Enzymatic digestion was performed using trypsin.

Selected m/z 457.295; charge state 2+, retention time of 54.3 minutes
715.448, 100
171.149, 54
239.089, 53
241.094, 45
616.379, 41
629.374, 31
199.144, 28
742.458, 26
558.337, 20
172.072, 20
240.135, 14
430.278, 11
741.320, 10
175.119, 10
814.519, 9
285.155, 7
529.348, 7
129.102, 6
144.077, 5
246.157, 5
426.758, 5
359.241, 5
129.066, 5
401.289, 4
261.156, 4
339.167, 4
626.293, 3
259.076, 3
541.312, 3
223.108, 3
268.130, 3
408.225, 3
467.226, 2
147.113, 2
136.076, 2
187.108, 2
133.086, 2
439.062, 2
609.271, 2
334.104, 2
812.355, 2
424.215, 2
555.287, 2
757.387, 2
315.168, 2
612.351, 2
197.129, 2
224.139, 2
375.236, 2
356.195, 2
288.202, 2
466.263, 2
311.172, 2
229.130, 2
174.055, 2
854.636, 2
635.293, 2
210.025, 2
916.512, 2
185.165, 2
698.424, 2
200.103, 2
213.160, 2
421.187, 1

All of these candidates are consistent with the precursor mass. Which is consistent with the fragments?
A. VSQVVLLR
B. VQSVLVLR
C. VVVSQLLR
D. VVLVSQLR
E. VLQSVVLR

It is C, VVVSQLLR.

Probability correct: 99%
Annotation: 715.45 [y6]; 171.15 [a2]; 616.38 [y5]; 199.14 [b2]; 175.12 [y1]; 814.52 [y7]; 529.35 [y4]; 401.29 [y3]; 187.11 [int. VS]; 315.17 [int. VSQ]; 288.20 [y2]; 698.42 [y6-NH3]